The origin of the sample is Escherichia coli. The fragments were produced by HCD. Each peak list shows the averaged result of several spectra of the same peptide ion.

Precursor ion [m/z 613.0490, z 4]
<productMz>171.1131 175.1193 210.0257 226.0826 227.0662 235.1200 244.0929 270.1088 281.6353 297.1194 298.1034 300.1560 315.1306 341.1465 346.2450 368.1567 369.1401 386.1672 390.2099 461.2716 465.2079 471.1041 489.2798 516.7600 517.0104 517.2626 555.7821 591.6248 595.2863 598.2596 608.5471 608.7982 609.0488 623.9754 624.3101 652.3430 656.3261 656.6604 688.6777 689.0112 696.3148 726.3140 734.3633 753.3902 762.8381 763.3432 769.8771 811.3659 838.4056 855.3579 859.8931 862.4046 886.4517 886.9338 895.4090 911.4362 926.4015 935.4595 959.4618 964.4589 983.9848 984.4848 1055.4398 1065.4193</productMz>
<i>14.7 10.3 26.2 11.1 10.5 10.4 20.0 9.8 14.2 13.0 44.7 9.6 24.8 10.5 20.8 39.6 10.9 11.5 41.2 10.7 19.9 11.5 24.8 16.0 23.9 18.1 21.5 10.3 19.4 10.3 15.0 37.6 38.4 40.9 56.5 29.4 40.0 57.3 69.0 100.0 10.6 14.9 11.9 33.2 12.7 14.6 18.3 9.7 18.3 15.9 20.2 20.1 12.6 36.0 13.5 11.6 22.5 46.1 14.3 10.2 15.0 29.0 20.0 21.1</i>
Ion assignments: 346.25: y3+ | 461.27: y4+ | 734.36: y7+ | 555.78: y10++ | 769.88: y14++ | 838.41: y15++ | 935.46: y17++ | 623.98: y17+++ | 983.98: y18++ | 656.33: y18+++ | 688.68: y19+++ | 244.09: b2+ | 315.13: b3+ | 386.17: b4+ | 911.44: b9+ | 226.08: b2-H2O+ | 227.07: b2-NH3+ | 297.12: b3-H2O+ | 298.10: b3-NH3+ | 368.16: b4-H2O+ | 369.14: b4-NH3+ | 465.21: b5-H2O+ | 964.46: b10-H2O+ | 608.55: precursor-H2O++++ | 608.80: precursor-NH3++++ | 235.12: int PH | 609.05: precursor-NH3++++ M+1 | 624.31: y17+++ M+1 | 656.66: y18+++ M+1 | 689.01: y19+++ M+1 | 984.48: y18++ M+1
Best hit: QDAAPPPPHAIEDGYRGTDDAKK
Match probability: 99%
Next best: none close
Mods: none; Elemental formula: C105H161N31O37; Calculated monoisotopic mass: 2448.1670 Da; Intensity explained: 60%; Backbone bonds with an ion: 11 of 22; Protein: Uncharacterized protein YdeI (ydeI, P31130); Protein positions: 27-49; Taxon: Escherichia coli; Residues whose order the peaks leave open: Q1-D2, A10-D13, G14-R16, G17-D19, A21-K23